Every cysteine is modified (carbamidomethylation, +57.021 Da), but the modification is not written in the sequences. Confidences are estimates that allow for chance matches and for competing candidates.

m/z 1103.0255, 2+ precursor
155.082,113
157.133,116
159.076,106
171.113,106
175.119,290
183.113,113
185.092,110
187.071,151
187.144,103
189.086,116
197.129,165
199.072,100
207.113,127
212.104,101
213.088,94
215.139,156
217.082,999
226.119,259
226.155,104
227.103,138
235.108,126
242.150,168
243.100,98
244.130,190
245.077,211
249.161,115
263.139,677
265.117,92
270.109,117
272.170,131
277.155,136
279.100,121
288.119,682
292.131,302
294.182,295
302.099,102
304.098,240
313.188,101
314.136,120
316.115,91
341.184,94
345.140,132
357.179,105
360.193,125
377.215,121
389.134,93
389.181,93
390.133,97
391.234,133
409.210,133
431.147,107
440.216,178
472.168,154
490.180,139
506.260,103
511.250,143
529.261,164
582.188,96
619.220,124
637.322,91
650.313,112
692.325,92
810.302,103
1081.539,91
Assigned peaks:
mz,ion
189.086,a2
199.072,b2-H2O
217.082,b2
242.150,int ALG
263.139,y2
270.109,b3-H2O
288.119,b3
292.131,int GAY
302.099,int DAD
313.188,int ALGA
316.115,int ADE
341.184,int DKP
357.179,int DALG
391.234,y3
440.216,b5-H2O
506.260,y4
511.250,b6-H2O
529.261,b6
692.325,b7
Possible sequences:
1. TDALGAYLLTSDADEYDKPF, 90%
Theoretical neutral mass: 2204.0161 Da
Matched intensity: 43%
Bond coverage: 7 of 19
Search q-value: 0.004
Observed mass: 2204.036 Da
Peptide ends: one end was not made by the enzyme

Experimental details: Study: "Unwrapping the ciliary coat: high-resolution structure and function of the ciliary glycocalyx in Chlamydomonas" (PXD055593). Material from Chlamydomonas reinhardtii was analysed. The sample: strain: M32; genotype: wild type; material: isolated cilia. The digesting enzyme was trypsin. The spectra come from Q Exactive HF, and fragmentation was by HCD.